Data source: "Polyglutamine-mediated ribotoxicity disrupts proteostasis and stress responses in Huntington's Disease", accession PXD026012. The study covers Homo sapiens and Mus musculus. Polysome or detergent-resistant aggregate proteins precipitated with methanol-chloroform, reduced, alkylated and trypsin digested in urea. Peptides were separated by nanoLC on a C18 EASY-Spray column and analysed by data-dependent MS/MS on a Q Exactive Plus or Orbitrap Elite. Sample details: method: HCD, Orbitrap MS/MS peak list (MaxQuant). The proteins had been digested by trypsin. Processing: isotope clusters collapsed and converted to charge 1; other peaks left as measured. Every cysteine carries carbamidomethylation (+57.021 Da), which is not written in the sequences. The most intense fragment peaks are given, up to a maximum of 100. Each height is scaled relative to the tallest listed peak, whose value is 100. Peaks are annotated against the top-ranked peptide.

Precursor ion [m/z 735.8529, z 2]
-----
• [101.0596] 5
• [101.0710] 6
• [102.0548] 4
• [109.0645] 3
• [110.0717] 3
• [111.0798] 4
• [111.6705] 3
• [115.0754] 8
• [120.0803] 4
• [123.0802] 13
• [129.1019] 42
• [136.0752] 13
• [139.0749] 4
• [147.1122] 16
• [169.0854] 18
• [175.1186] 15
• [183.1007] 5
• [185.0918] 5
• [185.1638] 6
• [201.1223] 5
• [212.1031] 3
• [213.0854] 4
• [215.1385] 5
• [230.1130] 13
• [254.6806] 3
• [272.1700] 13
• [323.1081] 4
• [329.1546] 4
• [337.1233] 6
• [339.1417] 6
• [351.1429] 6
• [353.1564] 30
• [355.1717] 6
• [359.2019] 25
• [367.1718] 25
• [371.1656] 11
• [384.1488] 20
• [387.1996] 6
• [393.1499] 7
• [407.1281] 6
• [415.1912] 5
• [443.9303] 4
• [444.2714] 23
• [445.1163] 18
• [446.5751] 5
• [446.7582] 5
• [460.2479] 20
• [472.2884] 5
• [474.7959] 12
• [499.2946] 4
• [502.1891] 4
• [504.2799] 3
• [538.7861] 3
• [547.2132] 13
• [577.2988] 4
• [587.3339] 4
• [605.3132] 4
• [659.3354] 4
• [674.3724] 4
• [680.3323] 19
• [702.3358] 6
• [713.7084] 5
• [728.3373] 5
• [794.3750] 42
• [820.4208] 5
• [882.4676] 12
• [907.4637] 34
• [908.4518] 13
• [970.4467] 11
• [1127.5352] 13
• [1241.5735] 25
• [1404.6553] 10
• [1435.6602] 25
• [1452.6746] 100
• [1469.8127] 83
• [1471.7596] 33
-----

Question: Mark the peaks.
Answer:
175.12 → y1 +R
359.20 → y3 +PS
460.25 → y4 +T
680.33 → y6 +GY
794.38 → y7 +N
907.46 → y8 +L
1127.54 → y10 +GY
1241.57 → y11 +N
230.11 → b2 +QT
212.10 → b2-H2O
213.09 → b2-NH3
384.15 → b4-NH3
547.21 → b5-NH3
101.07 → a1
136.08 → immonium Y

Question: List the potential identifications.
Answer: QTNGYLNGYTPSR
Confidence: confident, 99%

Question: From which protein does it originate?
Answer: Uridine-cytidine kinase 2 (Uck2, Q99PM9, Mus musculus), residues 237 to 249.

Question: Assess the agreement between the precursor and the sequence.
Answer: The error is +0.9 ppm relative to the theoretical m/z of 735.8522.

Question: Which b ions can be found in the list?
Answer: b2.